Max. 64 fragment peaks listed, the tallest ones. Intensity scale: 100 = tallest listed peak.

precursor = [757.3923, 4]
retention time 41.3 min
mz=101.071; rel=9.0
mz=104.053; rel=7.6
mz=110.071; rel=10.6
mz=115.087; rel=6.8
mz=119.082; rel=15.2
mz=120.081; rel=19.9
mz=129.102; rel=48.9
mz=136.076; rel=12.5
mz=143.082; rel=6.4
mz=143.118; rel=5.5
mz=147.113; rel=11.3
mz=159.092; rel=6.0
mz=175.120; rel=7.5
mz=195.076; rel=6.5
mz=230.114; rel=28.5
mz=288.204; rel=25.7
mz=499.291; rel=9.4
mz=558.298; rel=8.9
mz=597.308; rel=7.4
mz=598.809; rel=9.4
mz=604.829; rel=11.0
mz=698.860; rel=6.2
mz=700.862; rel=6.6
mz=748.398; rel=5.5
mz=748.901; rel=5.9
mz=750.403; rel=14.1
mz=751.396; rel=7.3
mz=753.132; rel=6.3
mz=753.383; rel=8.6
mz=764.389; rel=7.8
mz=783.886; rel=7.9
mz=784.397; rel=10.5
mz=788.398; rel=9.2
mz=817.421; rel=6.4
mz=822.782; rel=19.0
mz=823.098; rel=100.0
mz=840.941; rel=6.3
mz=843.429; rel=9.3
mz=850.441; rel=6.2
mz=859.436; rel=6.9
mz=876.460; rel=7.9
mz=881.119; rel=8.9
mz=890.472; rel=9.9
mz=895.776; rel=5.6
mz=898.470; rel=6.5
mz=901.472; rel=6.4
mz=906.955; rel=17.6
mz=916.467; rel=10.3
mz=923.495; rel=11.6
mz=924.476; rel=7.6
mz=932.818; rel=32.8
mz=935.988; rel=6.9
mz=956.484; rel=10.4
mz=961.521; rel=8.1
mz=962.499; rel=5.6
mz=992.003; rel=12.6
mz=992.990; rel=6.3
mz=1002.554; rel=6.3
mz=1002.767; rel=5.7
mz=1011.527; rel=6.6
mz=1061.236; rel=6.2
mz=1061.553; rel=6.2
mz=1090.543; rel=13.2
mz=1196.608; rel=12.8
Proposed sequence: AADKLGTQMKAVGEVMSIGQNFKEAFQK
Reliability: 0.99
Next best: none
PTMs: none; Theoretical neutral mass: 3025.5365 Da; Mass error: +1.2 ppm; Explained intensity: 43%; Backbone bonds with an ion: 15 of 27; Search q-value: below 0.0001; Protein: Carbamoyl phosphate synthase large chain (carB, B2UPH5); Taxon: Akkermansia muciniphila; Neutral mass: 3025.540 Da
Assigned peaks: 101.071 Q immonium, 104.053 M immonium, 115.087 a2, 120.081 F immonium, 129.102 y1-18, 143.082 b2, 147.113 y1, 230.114 a3, 499.291 b5, 558.298 b11^2, 598.809 y10^2, 698.860 y12^2, 700.862 b14^2, 750.403 y6, 753.132 prec-17^4, 753.383 prec-17^4+i, 764.389 y13^2, 843.429 y23^3, 850.441 b17-18^2, 859.436 b17^2, 881.119 y24^3, 906.955 y16^2, 916.467 b9, 935.988 b19-17^2, 956.484 y17^2, 992.003 y18^2, 1011.527 y8, 1196.608 y10

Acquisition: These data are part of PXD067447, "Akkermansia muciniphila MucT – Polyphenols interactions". Biological source: Akkermansia muciniphila ATCC BAA-835. Sample details: strain: MucT (ATCC BAA-835); material: cells; medium: basal medium; treatment: vehicle control; time: 12 h. Proteins were digested with trypsin. For these measurements the instrument was Orbitrap Exploris 480 and fragmentation was done by HCD.